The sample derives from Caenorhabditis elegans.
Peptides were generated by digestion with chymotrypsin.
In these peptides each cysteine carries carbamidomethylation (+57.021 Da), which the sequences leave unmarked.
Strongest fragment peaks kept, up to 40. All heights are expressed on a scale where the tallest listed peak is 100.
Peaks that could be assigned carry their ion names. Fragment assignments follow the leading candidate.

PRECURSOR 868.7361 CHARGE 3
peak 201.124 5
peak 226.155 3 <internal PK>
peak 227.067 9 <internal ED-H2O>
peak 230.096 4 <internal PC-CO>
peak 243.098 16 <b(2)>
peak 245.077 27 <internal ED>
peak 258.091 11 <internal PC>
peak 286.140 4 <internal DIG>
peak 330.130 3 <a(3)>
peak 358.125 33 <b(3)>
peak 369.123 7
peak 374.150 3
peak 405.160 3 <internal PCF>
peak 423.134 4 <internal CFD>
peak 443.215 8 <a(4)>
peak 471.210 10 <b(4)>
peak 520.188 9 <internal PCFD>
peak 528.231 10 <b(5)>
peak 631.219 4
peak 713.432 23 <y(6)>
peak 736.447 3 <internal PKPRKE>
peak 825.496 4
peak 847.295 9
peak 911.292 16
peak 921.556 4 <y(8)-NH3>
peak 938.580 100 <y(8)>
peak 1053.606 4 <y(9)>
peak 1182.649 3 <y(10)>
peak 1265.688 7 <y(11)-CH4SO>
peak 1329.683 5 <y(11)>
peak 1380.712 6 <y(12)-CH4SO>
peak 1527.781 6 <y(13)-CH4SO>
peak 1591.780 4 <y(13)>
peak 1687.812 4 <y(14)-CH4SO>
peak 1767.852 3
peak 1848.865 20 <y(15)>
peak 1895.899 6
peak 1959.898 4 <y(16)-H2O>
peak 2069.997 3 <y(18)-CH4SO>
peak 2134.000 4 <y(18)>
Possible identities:
1) (+42.01)-AEDIGVEPCFDM(+15.99)EDPKPRKEAL (0.99)
PTMs: acetylation on the N-terminus and oxidation on M12
Chemical formula: C111H174N28O40S2
Calculated monoisotopic mass: 2603.1884 Da
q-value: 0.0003
Order not fixed by the main ion series: A1-E2, V6-E7, P8-C9, F10-D11, P15-K16, P17-L22